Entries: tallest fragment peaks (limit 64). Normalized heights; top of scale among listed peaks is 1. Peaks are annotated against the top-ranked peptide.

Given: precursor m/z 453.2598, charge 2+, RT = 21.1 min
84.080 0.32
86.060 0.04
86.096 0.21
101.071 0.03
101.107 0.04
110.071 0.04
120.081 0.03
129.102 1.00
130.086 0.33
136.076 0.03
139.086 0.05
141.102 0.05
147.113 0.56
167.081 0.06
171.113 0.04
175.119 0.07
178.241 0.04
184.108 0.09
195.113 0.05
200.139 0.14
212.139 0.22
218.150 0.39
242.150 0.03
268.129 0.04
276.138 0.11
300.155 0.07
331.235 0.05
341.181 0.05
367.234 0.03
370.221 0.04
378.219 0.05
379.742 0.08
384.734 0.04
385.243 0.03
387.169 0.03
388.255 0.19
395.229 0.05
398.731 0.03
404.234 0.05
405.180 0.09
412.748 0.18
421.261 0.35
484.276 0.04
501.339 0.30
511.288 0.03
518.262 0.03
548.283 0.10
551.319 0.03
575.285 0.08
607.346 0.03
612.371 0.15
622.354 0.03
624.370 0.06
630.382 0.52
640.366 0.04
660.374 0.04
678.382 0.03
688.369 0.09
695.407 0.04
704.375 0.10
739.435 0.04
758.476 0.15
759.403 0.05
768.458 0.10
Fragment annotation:
84.080 → imm. K-NH3
86.096 → imm. L/I
101.107 → imm. K
129.102 → y1-H2O
130.086 → y1-NH3
147.113 → y1
171.113 → int LG
200.139 → y2-H2O
212.139 → b2-CH4SO
218.150 → y2
242.150 → int GLA
276.138 → b2
300.155 → int ELG
331.235 → y3
341.181 → b3-CH4SO
379.742 → y7^2
387.169 → b3-H2O
388.255 → y4
405.180 → b3
421.261 → p-CH4SO^2
501.339 → y5
511.288 → b5-CH4SO
518.262 → b4
575.285 → b5
612.371 → y6-H2O
624.370 → b6-CH4SO
630.382 → y6
660.374 → a6
688.369 → b6
695.407 → b7-CH4SO
758.476 → y7
759.403 → b7
Candidates: {"M[Oxidation]KELGLAK": 0.99}
Formula: C39H72N10O12S
Precursor mass error: -0.2 ppm
Backbone bonds with an ion: 7 of 7
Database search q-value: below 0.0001
Stretches of unproven order: none

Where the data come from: The sample is from Prevotella intermedia ATCC 25611 = DSM 20706. Anaerobic culture 24 h; membrane, vesicle and culture fluid fractions; partial TFMS deglycosylation; SDS-PAGE into 12 gel segments, in-gel trypsin digestion; nanoLC-MS/MS on Orbitrap Fusion Lumos with FAIMS (-25/-45 V), HCD and targeted CID. Recorded for this sample: strain: ATCC 25611; medium: brain-heart infusion and tryptic soy broth with hemin, vitamin K and cysteine; time: 24 h growth. Digestion: trypsin. The instrument used was Orbitrap Fusion Lumos.